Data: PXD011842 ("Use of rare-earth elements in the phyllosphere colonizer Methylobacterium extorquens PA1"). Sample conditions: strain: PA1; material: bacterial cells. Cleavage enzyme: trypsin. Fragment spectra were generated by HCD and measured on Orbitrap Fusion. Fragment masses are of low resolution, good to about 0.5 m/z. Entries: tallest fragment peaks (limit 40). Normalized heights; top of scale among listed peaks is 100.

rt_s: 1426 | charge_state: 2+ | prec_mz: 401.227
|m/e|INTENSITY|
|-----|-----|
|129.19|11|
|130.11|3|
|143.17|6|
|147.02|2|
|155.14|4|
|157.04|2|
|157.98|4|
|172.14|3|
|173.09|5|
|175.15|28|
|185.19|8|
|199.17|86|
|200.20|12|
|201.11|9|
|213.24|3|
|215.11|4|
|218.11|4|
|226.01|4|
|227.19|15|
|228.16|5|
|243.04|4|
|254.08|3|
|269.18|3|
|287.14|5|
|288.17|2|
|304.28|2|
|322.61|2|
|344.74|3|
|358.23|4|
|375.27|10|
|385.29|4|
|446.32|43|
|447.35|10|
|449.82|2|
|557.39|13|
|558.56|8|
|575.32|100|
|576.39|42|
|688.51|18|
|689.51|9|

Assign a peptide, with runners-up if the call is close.
LLEAAER
Assignment confidence: 99%

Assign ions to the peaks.
175.15 (y1+), 304.28 (y2+), 375.27 (y3+), 446.32 (y4+), 575.32 (y5+), 688.51 (y6+), 344.74 (y6++), 227.19 (b2+), 287.14 (y2-NH3+), 358.23 (y3-NH3+), 557.39 (y5-H2O+), 199.17 (a2+), 447.35 (y4+ isotope), 576.39 (y5+ isotope), 689.51 (y6+ isotope)